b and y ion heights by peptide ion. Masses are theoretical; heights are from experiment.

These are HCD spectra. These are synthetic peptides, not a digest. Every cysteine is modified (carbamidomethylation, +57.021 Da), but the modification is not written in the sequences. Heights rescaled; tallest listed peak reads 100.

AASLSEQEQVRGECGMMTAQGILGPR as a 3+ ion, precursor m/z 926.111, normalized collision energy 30
143.081 15 b2
175.119 14 y1
230.114 41 b3
329.193 24 y3
442.277 15 y4
612.383 28 y6
740.441 19 y7
811.478 35 y8
867.416 34 y16++
912.526 55 y9
916.950 27 y17++
980.979 31 y18++
1043.567 36 y10
1045.501 47 y19++
1109.530 41 y20++
1174.051 35 y21++
1217.567 100 y22++
1231.629 7 y12
1274.109 14 y23++
1317.625 23 y24++

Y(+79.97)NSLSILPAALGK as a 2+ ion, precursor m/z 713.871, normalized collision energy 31
147.113 3 y1
204.134 17 y2
317.218 14 y3
358.080 62 b2
388.255 10 y4
445.112 26 b3
459.293 3 y5
556.345 100 y6
558.196 3 b4
645.228 3 b5
669.429 52 y7
758.312 2 b6
782.513 21 y8
869.545 73 y9
871.396 1 b7
982.630 17 y10
1069.662 21 y11

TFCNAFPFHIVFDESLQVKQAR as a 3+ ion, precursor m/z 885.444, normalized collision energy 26
175.119 9 y1
249.123 9 b2
374.215 6 y3
409.154 6 b3
465.280 6 y8++
502.310 9 y4
529.801 6 y9++
594.234 11 b5
601.378 6 y5
729.437 9 y6
741.302 6 b6
835.455 9 y14++
908.989 6 y15++
929.553 9 y8
957.515 100 y16++
1031.049 46 y17++
1058.595 6 y9
1066.568 20 y18++
1123.589 29 y19++
1173.622 14 y10
1203.605 29 y20++
1320.691 9 y11
1419.759 11 y12
1532.843 3 y13

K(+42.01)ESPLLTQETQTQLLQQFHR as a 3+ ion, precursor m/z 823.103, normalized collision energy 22
175.119 4 y1
300.155 46 b2
312.178 4 y2
387.187 41 b3
459.246 3 y3
585.823 2 y9++
587.305 5 y4
597.324 6 b5
699.859 1 b12++
700.376 4 y11++
710.408 9 b6
715.363 6 y5
764.897 3 y12++
820.430 6 b14++
828.448 6 y6
828.926 7 y13++
879.450 26 y14++
935.992 18 y15++
939.515 2 b8
941.532 4 y7
992.534 6 y16++
1041.061 73 y17++
1069.590 3 y8
1084.577 100 y18++
1149.098 8 y19++
1170.638 3 y9
1298.696 2 y10
1399.744 2 y11

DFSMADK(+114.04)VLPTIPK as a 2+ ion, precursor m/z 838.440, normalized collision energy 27
147.113 6 y1
244.166 100 y2
263.103 8 b2
350.135 21 b3
357.250 7 y3
481.175 5 b4
552.212 7 b5
555.350 75 y5
598.356 8 y10++
663.876 11 y11++
667.239 4 b6
668.434 30 y6
707.392 25 y12++
767.503 20 y7
780.926 7 y13++
909.377 7 b7
1008.445 15 b8
1009.640 12 y8
1121.530 37 b9
1124.667 27 y9
1195.704 26 y10
1319.630 5 b11
1326.745 8 y11
1413.777 9 y12
1432.714 33 b12

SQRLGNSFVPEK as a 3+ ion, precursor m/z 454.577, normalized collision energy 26
147.113 9 y1
186.603 1 b3++
187.108 4 y3++
216.098 4 b2
236.642 2 y4++
276.155 5 y2
310.176 2 y5++
328.677 3 b6++
353.692 1 y6++
372.199 13 b3
373.208 100 y3
445.728 3 b8++
472.277 41 y4
485.283 3 b4
495.262 2 b9++
542.305 10 b5
573.817 18 y10++
619.345 16 y5
637.846 5 y11++
656.347 15 b6
706.377 12 y6
743.379 16 b7
820.420 3 y7
877.441 2 y8
890.448 14 b8
989.516 2 b9
990.525 1 y9

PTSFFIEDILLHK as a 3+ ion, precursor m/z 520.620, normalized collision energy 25
147.113 20 y1
199.108 21 b2
284.172 23 y2
312.216 21 y5++
369.729 22 y6++
397.256 27 y3
433.208 27 b4
434.250 27 y7++
490.792 18 y8++
510.340 52 y4
564.327 23 y9++
580.277 100 b5
623.424 30 y5
637.861 15 y10++
681.377 91 y11++
693.361 53 b6
707.374 5 b12++
731.901 79 y12++
738.451 78 y6
822.403 7 b7
867.493 94 y7
937.430 45 b8
980.578 14 y8
1050.514 13 b9
1127.646 7 y9

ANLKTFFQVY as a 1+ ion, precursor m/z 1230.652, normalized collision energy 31
186.087 100 b2
299.171 69 b3
427.266 27 b4
528.314 92 b5
675.382 48 b6
822.451 33 b7
932.488 31 y7
950.509 21 b8
1049.578 35 b9

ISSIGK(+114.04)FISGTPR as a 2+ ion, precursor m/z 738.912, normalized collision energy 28
175.119 7 y1
201.123 12 b2
272.172 29 y2
288.155 12 b3
401.239 3 b4
430.241 23 y4
458.261 2 b5
510.285 6 y8++
517.273 56 y5
538.796 17 y9++
595.338 25 y10++
630.357 37 y6
638.854 40 y11++
682.370 51 y12++
700.399 19 b6
777.425 69 y7
847.467 16 b7
960.551 15 b8
1019.563 22 y8
1047.583 8 b9
1076.585 100 y9
1104.605 4 b10
1189.669 11 y10
1205.652 12 b11
1276.701 10 y11
1363.733 5 y12

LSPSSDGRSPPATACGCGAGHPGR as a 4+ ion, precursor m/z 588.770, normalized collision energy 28
175.119 4 y1
201.123 26 b2
232.140 2 y2
233.630 2 y4++
326.170 4 y7++
329.193 25 y3
434.696 5 y9++
466.252 2 y4
514.711 7 y10++
523.274 9 y5
550.230 7 y11++
589.271 88 y18+++
594.311 4 y6
600.753 4 y12++
627.613 9 y19+++
651.332 9 y7
656.623 21 y20+++
684.798 4 y14++
685.634 23 y21+++
717.985 100 y22+++
733.325 4 y15++
746.996 16 y23+++
811.363 4 y8
868.384 7 y9
984.432 4 y20++
1027.948 2 y21++
1028.415 5 y10

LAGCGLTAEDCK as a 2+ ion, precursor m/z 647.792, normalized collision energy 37
147.113 11 y1
185.128 46 b2
242.150 15 b3
307.143 100 y2
402.181 2 b4
422.170 39 y3
459.202 6 b5
551.213 29 y4
622.250 43 y5
723.298 64 y6
836.382 13 y7
893.403 43 y8
1053.434 6 y9
1110.455 22 y10
1181.493 9 y11

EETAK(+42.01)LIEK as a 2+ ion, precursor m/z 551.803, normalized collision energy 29
147.113 32 y1
259.092 28 b2
276.155 42 y2
336.718 4 y5++
360.140 3 b3
372.237 11 y6++
389.239 40 y3
422.761 36 y7++
502.324 76 y4
672.429 99 y5
743.466 73 y6
844.514 100 y7
973.556 5 y8

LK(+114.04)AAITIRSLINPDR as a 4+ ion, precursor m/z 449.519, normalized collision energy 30
175.119 36 y1
194.103 29 y3++
290.146 11 y2
356.229 14 b2
387.199 100 y3
427.266 8 b3
491.314 8 b8++
498.303 25 b4
501.242 44 y4
534.830 36 b9++
542.317 15 y9++
591.372 55 b10++
592.841 50 y10++
611.388 12 b5
647.914 11 b11++
649.383 9 y11++
712.435 7 b6
1181.736 4 b10